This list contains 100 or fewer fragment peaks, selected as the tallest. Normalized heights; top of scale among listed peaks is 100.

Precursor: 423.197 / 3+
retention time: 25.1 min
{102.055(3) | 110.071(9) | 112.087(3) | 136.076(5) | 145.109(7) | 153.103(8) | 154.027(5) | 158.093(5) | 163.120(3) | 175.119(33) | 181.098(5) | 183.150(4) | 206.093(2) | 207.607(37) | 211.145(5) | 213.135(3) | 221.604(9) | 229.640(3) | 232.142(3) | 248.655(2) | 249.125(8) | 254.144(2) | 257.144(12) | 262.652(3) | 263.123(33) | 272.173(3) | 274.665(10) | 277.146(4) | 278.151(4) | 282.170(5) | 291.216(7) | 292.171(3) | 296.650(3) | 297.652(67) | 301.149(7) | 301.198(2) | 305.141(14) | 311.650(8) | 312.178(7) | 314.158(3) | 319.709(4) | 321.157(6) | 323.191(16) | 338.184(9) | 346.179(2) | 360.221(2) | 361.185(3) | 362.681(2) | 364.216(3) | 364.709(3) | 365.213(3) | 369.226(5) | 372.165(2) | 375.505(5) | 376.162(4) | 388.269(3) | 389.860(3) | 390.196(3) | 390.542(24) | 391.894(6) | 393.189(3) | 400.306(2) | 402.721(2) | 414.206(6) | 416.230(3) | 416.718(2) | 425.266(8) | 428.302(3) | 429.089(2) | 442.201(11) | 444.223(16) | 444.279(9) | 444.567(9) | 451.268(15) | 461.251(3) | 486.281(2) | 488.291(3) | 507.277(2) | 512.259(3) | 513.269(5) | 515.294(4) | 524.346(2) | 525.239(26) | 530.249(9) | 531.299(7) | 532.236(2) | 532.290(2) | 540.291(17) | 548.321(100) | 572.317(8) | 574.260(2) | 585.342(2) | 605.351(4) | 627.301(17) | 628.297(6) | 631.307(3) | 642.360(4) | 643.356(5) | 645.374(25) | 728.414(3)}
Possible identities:
* [+144.1021]-C[+57.0215]HT[+79.9663]PPLYR (99%)
Theoretical neutral mass: 1266.5702 Da
Matched intensity: 49%
Cleavages seen: 7 of 7
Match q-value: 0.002
Measured neutral mass: 1266.569 Da
Stretches of unproven order: none
Fragment matches: 110.071 [immonium H]; 112.087 [immonium R-NH3]; 136.076 [immonium Y]; 145.109 [tag ion]; 158.093 [y1-NH3]; 175.119 [y1]; 183.150 [int. PL-CO]; 211.145 [int. PL]; 221.604 [b2(2+)]; 263.123 [b3-H3PO4(2+)]; 274.665 [y4(2+)]; 277.146 [a1]; 305.141 [b1]; 311.650 [b4-H3PO4(2+)]; 321.157 [y2-NH3]; 323.191 [y5(2+)]; 338.184 [y2]; 364.709 [y6-H3PO4(2+)]; 390.542 [precursor-H3PO4(3+)]; 414.206 [a2]; 416.718 [b6-H3PO4(2+)]; 442.201 [b2]; 451.268 [y3]; 525.239 [b3-H3PO4]; 531.299 [y4-NH3]; 548.321 [y4]; 645.374 [y5]; 728.414 [y6-H3PO4]

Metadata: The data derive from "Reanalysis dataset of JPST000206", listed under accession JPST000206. The sample is from Homo sapiens. Experimental condition: strain: HCT116; material: cells; extract: IMAC phosphopeptide enrichment; itraq mix: metastatic clone (116, 117) and non-metastatic parent clone (114, 115). Enzyme: trypsin. Acquisition was done on LTQ Orbitrap Velos.